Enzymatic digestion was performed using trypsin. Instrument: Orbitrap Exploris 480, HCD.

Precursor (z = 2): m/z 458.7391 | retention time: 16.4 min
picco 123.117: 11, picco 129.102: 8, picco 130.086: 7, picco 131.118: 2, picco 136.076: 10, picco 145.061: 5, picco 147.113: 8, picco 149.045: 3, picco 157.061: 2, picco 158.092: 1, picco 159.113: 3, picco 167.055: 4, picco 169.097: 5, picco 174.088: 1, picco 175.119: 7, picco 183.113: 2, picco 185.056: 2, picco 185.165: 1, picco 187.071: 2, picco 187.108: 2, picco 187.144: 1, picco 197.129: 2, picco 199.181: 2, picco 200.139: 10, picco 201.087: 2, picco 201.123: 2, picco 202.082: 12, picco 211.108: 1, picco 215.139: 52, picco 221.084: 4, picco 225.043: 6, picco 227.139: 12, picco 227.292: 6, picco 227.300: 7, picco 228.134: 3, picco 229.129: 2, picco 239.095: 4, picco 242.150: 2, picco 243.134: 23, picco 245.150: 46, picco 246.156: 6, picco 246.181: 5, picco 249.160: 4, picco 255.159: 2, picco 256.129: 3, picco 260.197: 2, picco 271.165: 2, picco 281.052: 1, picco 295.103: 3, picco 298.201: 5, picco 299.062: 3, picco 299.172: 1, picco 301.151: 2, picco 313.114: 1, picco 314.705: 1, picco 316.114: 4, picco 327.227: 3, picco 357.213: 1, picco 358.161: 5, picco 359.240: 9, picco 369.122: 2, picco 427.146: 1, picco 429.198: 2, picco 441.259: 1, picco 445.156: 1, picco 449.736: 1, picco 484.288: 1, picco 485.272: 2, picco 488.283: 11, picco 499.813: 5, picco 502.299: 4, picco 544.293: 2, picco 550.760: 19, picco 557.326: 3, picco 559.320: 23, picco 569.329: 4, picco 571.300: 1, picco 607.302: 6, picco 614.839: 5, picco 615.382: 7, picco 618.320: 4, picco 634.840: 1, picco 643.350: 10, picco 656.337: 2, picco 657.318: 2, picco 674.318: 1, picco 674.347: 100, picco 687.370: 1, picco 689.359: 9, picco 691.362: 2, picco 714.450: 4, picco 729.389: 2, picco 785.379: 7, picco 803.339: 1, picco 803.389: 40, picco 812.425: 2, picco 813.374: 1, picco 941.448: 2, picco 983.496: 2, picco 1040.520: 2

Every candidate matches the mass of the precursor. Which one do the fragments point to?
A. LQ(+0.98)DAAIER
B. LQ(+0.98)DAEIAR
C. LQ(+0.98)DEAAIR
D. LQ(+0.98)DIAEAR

Best fit: B
Matched ions (b and y): 8 for A, 10 for B, 7 for C and 7 for D.

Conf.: 0.99
Fragment annotation: 158.092 -> y1-NH3, 175.119 -> y1, 187.071 -> DA internal, 201.087 -> AE internal, 215.139 -> a2, 229.129 -> y2-NH3, 243.134 -> b2, 246.156 -> y2, 316.114 -> Q(+0.98)DA internal, 358.161 -> b3, 359.240 -> y3, 429.198 -> b4, 445.156 -> Q(+0.98)DAE internal, 449.736 -> prec-H2O++, 488.283 -> y4, 559.320 -> y5, 656.337 -> y6-H2O, 657.318 -> y6-NH3, 674.347 -> y6, 785.379 -> y7-H2O, 803.389 -> y7